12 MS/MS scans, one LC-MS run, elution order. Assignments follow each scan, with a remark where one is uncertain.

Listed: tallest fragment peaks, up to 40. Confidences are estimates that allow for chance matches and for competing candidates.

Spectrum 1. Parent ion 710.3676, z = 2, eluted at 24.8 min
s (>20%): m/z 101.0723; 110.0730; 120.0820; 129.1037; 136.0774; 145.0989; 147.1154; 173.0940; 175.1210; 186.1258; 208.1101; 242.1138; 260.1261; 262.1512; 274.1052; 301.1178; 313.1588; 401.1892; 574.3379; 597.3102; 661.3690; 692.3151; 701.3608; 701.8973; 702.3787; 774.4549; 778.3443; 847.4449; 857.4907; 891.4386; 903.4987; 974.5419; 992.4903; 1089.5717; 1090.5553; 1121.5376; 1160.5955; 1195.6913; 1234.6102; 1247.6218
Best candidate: TASADAELSAQLSR
Chance of being right: 99%
Peaks accounted for:
y6: 661.3690
y7: 774.4549
b2: 173.0940
y10: 1089.5717
a2: 145.0989
y9: 974.5419
y8: 903.4987
y1: 175.1210
y12: 1247.6218
y11: 1160.5955
y5: 574.3379
int SAD: 274.1052
y2: 262.1512
Q immonium: 101.0723
b3-H2O: 242.1138
b4-H2O: 313.1588
b3: 260.1261
precursor-H2O^2+: 701.3608

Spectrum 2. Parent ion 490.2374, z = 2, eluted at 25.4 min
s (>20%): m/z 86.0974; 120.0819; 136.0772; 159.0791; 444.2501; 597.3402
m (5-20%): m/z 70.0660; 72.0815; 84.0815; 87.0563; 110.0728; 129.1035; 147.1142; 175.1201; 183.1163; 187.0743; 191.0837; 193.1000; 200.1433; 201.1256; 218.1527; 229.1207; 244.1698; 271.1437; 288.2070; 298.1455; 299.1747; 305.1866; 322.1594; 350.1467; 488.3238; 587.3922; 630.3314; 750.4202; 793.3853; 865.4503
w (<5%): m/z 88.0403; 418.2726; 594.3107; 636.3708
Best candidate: DAYWPEAK
Chance of being right: 99%
Peaks accounted for:
Y immonium: 136.0772
y4: 444.2501
a2: 159.0791
K-NH3 immonium: 84.0815
P immonium: 70.0660
y2: 218.1527
y5: 630.3314
y1-H2O: 129.1035
y2-NH3: 201.1256
y1: 147.1142
b2: 187.0743
int PEA: 298.1455
y2-H2O: 200.1433
a1: 88.0403

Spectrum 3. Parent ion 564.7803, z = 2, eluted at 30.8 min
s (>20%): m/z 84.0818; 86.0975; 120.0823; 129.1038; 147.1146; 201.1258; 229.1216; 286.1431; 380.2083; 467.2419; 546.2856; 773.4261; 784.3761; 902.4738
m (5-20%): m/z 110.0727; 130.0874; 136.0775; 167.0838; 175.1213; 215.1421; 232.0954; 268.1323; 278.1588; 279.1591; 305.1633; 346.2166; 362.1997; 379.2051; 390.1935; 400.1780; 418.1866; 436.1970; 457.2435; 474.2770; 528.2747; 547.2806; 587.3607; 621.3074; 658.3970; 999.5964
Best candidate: SGSLYEMVSR
Chance of being right: 70%
Peaks accounted for:
L/I immonium: 86.0975
y6: 784.3761
y1: 175.1213
y5: 621.3074
Y immonium: 136.0775
b3: 232.0954

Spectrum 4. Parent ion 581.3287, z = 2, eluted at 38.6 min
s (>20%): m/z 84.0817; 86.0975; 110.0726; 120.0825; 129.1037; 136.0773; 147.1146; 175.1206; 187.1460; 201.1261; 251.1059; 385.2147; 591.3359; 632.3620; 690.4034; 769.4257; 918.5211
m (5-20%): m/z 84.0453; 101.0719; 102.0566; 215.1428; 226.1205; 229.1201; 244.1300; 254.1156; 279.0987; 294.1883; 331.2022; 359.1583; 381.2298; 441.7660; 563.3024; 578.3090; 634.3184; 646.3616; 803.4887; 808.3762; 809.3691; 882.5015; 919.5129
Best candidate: DKDIVALMTR
Chance of being right: 99%
Peaks accounted for:
L/I immonium: 86.0975
y6: 690.4034
y8: 918.5211
y1: 175.1206
K-NH3 immonium: 84.0817
y5: 591.3359
b3: 359.1583
y7: 803.4887
b2-H2O: 226.1205
b2: 244.1300

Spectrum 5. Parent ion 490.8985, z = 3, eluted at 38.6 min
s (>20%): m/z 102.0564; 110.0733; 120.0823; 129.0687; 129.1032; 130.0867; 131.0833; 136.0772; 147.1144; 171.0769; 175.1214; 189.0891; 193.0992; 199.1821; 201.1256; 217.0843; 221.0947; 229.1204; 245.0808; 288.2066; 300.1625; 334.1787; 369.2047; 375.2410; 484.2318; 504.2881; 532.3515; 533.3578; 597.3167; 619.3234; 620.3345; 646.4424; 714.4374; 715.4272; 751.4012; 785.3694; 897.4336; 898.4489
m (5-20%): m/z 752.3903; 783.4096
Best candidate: TDDELNWLDHGR
Chance of being right: 99%
Peaks accounted for:
y1: 175.1214
y3: 369.2047
b2: 217.0843
H immonium: 110.0733
y4: 484.2318
E immonium: 102.0564
y5: 597.3167
a2: 189.0891
y7: 897.4336

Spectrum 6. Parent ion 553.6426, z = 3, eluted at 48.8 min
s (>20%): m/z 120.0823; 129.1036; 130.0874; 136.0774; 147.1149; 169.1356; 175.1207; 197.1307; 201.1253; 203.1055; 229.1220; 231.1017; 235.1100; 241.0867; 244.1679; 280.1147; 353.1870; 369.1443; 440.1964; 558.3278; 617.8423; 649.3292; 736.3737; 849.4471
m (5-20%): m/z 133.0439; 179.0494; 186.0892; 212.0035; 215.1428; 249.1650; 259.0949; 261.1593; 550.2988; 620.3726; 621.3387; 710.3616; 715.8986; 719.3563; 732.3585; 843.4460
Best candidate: VEPVGPVGFKPETFR
Chance of being right: 60%
Peaks accounted for:
F immonium: 120.0823
a2: 201.1253
y1: 175.1207
y11^2+: 617.8423
b2: 229.1220
y5: 649.3292
y13^2+: 715.8986

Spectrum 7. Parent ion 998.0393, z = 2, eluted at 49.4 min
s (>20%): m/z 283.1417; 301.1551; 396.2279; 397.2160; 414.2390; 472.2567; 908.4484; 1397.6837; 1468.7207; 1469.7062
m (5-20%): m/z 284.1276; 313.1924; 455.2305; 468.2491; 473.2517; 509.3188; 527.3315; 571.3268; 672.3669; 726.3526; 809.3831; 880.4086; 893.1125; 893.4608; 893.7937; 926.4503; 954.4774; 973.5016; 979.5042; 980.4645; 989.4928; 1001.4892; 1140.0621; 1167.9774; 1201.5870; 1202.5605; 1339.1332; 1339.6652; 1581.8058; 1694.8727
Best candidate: EK[Carbamyl]LIAPVAEEEATVPNNK
Chance of being right: 65%
Close rivals: [Carbamyl]-EKLIAPVAEEEATVPNNK [25%]
The fragments leave the site open.
Peaks accounted for (best match):
y13: 1397.6837
y4: 472.2567
b3-H2O: 396.2279
y14: 1468.7207
b3: 414.2390
b2-H2O: 283.1417
b2: 301.1551
b3-NH3: 397.2160
y15: 1581.8058
b2-NH3: 284.1276
y11: 1201.5870
y14-NH3^2+: 726.3526
y5: 571.3268
y4-NH3: 455.2305
precursor-NH3^2+: 989.4928
y16: 1694.8727
y6: 672.3669
y9: 1001.4892

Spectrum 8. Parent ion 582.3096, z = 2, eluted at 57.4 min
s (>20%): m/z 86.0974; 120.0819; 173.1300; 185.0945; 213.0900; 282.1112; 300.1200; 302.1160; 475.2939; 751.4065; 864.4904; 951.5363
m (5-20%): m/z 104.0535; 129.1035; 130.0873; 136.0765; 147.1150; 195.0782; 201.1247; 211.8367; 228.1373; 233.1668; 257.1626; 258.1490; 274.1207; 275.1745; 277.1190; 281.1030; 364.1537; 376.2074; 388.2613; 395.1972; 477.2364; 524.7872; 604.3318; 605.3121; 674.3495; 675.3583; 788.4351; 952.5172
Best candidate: DPSIFESLQK
Chance of being right: 99%
Peaks accounted for:
y6: 751.4065
b3-H2O: 282.1112
a2: 185.0945
L/I immonium: 86.0974
b3: 300.1200
y8: 951.5363
b2: 213.0900
F immonium: 120.0819
y7: 864.4904
int SI-CO: 173.1300
y4: 475.2939
y1: 147.1150
y5: 604.3318
y2: 275.1745
y1-H2O: 129.1035
y2-NH3: 258.1490
y9^2+: 524.7872
y2-H2O: 257.1626
b2-H2O: 195.0782
int SI: 201.1247
b4-H2O: 395.1972
int FES: 364.1537
y6^2+: 376.2074
y1-NH3: 130.0873
int FE: 277.1190
y3: 388.2613
int SIFE: 477.2364

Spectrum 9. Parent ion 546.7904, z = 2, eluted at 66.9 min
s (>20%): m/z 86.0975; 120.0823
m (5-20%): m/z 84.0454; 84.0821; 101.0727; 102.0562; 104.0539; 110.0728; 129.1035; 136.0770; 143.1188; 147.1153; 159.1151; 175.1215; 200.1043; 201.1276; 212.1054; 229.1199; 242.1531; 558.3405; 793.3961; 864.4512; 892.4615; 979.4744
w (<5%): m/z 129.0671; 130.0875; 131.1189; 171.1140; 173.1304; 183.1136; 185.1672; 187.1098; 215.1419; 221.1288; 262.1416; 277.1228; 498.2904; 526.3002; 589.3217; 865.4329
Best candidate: LDFQDVLDK
Chance of being right: 80%
Peaks accounted for:
L/I immonium: 86.0975
F immonium: 120.0823
y1-H2O: 129.1035
a2: 201.1276
Q immonium: 101.0727
K-NH3 immonium: 84.0821
Q-NH3 immonium: 84.0454
y7: 864.4512
y1: 147.1153
b2: 229.1199
y8: 979.4744
y2: 262.1416
y1-NH3: 130.0875
y5: 589.3217

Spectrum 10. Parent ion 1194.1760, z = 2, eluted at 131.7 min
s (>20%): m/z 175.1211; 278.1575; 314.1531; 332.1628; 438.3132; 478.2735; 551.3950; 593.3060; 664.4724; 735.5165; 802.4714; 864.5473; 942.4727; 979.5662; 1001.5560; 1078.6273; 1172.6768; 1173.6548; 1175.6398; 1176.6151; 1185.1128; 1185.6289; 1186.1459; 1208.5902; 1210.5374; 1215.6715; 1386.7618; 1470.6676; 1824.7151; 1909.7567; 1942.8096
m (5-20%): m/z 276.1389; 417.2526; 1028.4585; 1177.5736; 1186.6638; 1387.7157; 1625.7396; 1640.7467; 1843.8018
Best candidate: KPLVIIAEDVDGEALSTLVLNR, carrying a sodium ion in place of a proton (+21.982 Da) at an undetermined site
Chance of being right: 40%
Peaks accounted for:
y11: 1172.6768
precursor-NH3^2+: 1185.6289
b11: 1215.6715
b6: 664.4724
b7: 735.5165
b9: 1001.5560
b5: 551.3950
y1: 175.1211
b4: 438.3132
y7: 802.4714
y13: 1386.7618
b8: 864.5473

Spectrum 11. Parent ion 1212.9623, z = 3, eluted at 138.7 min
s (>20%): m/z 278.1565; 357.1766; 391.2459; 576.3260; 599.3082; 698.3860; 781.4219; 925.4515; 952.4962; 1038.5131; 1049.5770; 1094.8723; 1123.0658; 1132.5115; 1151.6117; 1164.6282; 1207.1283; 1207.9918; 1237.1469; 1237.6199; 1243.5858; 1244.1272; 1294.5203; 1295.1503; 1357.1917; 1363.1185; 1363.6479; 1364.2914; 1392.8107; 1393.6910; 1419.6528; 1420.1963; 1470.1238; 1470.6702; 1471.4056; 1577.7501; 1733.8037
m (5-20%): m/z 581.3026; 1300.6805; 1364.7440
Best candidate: EIIQDVTLHDLDVANARPQGGQDILSMMGQLMK
Chance of being right: 90%
Peaks accounted for:
y21^2+: 1123.0658
y10: 1151.6117
b5: 599.3082
int IQD: 357.1766
y2: 278.1565
y5: 576.3260
b7-H2O: 781.4219
y8: 925.4515
b9: 1049.5770
y3: 391.2459
y23^2+: 1237.1469
b6: 698.3860
y16: 1733.8037
y9: 1038.5131
b17^2+: 952.4962
b5-H2O: 581.3026

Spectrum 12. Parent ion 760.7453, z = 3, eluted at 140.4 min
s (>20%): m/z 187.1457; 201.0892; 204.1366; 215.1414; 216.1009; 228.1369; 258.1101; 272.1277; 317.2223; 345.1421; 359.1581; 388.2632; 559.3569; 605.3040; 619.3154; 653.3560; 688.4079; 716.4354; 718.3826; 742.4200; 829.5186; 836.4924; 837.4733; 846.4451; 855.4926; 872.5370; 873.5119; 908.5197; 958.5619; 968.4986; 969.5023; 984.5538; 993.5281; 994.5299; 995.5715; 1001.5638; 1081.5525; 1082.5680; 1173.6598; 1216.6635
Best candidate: ITGEAFVQFASQELAEK[Carbamyl]ALGK
Chance of being right: 90%
Peaks accounted for:
y2: 204.1366
b8: 846.4451
b2: 215.1414
y8: 872.5370
y4: 388.2632
y6: 688.4079
a2: 187.1457
b6: 619.3154
b7: 718.3826
y9: 1001.5638
y7-NH3: 742.4200
y3: 317.2223
int EA: 201.0892
int SQ: 216.1009
y11: 1216.6635
int QE: 258.1101
int SQE: 345.1421
b9: 993.5281
int TGEA: 359.1581
y9-NH3: 984.5538
y8-NH3: 855.4926
y5: 559.3569
int VQ: 228.1369

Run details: Sample source (organism): Homo sapiens. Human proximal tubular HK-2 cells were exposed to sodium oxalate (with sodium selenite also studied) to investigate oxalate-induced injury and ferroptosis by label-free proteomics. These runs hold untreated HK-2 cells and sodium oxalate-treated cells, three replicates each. Recorded for this sample: strain: HK-2; material: cells. Enzyme used for proteolysis: trypsin. Instrument: Q Exactive, HCD.